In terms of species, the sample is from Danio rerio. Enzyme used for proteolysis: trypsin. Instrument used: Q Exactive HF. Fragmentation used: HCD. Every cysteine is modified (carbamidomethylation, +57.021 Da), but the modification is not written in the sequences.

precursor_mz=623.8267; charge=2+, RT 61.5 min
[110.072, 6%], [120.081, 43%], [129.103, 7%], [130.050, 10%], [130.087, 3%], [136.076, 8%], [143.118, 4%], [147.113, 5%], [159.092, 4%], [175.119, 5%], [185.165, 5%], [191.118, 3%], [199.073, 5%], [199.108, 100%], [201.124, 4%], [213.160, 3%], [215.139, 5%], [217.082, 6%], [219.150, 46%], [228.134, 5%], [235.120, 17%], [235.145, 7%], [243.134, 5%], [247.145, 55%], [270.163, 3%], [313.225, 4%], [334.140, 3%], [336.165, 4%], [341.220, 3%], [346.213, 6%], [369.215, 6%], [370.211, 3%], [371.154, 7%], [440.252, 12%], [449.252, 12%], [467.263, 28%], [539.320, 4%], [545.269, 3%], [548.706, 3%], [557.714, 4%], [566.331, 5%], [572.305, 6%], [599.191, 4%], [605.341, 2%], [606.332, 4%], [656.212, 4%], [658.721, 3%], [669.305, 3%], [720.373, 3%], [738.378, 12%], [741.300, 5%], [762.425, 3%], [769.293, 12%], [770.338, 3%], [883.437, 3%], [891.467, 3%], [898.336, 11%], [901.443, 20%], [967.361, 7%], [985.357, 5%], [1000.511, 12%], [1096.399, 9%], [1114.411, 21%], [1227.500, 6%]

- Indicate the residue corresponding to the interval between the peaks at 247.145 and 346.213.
  The observed gap, 99.068, agrees with the residue mass of valine (V), 99.068.

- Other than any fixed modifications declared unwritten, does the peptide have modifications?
  No reportable modification.

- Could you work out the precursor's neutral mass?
  Take the m/z, subtract 1.00728, multiply what remains by 2, and you get 1245.639 Da.

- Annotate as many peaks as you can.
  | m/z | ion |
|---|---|
| 370.211 | y3 +HTL |
| 467.263 | y4 +P |
| 566.331 | y5 +V |
| 738.378 | y7 +GD |
| 901.443 | y8 +Y |
| 1000.511 | y9 +V |
| 247.145 | b2 +VF |
| 346.213 | b3 +V |
| 215.139 | y2-H2O |
| 449.252 | y4-H2O |
| 720.373 | y7-H2O |
| 883.437 | y8-H2O |
| 219.150 | a2 |
| 235.120 | int. PH |
| 336.165 | int. PHT |
| 110.072 | immonium H |
| 120.081 | immonium F |
| 136.076 | immonium Y |

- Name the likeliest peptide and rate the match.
  1. VFVYGDVPHTL [near certain]

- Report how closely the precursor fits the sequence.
  Against the calculated m/z of 623.8270, the error is -0.4 ppm.

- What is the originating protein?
  Cytochrome c oxidase subunit 4 (cox4i1l, F1R6I1), residues 128 to 138.

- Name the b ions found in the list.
  b2 and b3.

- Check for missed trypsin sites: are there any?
  None present.